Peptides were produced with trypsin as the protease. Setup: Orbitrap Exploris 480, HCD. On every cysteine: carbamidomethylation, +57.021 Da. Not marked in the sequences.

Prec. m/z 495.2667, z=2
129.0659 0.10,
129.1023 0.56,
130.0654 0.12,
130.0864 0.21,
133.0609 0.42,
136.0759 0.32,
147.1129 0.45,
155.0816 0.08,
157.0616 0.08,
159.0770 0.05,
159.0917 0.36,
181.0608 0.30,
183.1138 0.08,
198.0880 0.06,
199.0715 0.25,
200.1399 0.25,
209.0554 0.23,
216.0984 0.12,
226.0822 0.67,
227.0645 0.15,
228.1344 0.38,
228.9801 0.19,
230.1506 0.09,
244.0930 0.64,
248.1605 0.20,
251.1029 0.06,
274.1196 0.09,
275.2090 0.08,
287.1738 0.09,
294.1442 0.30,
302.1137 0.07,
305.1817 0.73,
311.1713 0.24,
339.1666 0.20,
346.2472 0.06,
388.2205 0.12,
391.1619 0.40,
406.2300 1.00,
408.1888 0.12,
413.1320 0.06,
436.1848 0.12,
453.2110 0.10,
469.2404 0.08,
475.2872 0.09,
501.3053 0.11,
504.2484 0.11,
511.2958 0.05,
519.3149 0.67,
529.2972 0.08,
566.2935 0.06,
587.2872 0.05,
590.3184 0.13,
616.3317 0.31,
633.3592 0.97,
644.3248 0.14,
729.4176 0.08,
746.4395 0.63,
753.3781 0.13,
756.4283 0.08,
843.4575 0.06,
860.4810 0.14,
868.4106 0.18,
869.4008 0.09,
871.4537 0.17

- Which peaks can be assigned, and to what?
  129.1023	y1-H2O
130.0864	y1-NH3
147.1129	y1
159.0770	TG internal
200.1399	NL-CO internal
216.0984	a2
226.0822	b2-H2O
227.0645	b2-NH3
228.1344	NL internal
230.1506	y2-H2O
244.0930	b2
248.1605	y2
287.1738	y3-H2O
305.1817	y3
339.1666	b3-H2O
388.2205	y4-H2O
406.2300	y4
453.2110	b4-H2O
501.3053	y5-H2O
519.3149	y5
566.2935	b5-H2O
616.3317	y6-NH3
633.3592	y6
729.4176	y7-NH3
746.4395	y7
843.4575	y8-NH3
860.4810	y8

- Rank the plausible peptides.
  ENLNLTGTK (confidence 99%)

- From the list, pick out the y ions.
  y1, y2, y3, y4, y5, y6, y7 and y8.